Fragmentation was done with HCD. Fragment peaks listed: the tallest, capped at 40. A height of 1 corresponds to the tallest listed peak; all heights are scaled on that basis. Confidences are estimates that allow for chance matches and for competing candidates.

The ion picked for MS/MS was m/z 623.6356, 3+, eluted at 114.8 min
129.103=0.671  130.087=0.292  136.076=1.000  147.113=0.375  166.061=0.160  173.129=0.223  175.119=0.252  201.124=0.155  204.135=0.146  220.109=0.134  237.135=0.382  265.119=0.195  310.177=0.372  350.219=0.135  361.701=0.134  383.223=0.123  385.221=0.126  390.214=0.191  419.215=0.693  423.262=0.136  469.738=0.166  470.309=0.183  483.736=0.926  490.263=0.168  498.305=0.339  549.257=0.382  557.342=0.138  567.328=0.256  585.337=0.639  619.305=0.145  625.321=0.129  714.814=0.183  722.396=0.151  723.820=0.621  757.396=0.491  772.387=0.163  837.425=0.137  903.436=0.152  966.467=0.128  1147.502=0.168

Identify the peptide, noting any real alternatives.
1) RDLISHDEMFSDIYK (confidence 0.99)

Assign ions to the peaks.
147.113 → y1 +K
310.177 → y2 +Y
423.262 → y3 +I
625.321 → y5 +SD
772.387 → y6 +F
903.436 → y7 +M
1147.502 → y9 +DE
385.221 → b3 +RDL
498.305 → b4 +I
585.337 → b5 +S
722.396 → b6 +H
361.701 → b6^2
837.425 → b7 +D
419.215 → b7^2
966.467 → b8 +E
483.736 → b8^2
549.257 → b9^2 +M
723.820 → b12^2 +FSD
129.103 → y1-18
130.087 → y1-17
567.328 → b5-18
714.814 → b12-18^2
470.309 → a4
557.342 → a5
173.129 → int IS-28
201.124 → int IS
136.076 → imm. Y

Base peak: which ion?
m/z 136.076 is assigned as imm. Y, that is, the immonium ion of tyrosine.

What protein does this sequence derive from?
Translationally-controlled tumor protein (TPT1, P13693), residues 5 to 19.

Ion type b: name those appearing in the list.
b3, b4, b5, b6, b7, b8, b9 and b12.